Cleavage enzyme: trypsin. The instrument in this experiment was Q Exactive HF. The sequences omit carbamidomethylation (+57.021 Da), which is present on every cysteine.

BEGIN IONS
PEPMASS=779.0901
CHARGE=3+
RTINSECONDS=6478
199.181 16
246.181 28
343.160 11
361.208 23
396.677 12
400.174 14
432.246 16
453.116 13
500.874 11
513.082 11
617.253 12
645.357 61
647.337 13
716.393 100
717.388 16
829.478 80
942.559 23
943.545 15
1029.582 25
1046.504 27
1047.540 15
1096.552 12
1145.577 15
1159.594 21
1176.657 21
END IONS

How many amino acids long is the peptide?
Residue count: 21.

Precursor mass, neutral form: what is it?
The neutral mass is 2334.248 Da, from (m/z − 1.00728) × 3.

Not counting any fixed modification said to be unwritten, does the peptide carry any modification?
No modifications to list.

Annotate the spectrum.
ion	m/z
y2	246.181
internal-IDN	343.160
y3	361.208
y4	432.246
y6	645.357
y7	716.393
y8	829.478
y9	942.559
y10	1029.582
b9	1046.504
b10	1159.594
y11	1176.657

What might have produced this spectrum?
AKDFIDNLELFSLLANVADVK, very high, 99%

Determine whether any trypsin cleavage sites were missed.
1 altogether: after K2.

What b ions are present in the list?
b9 and b10.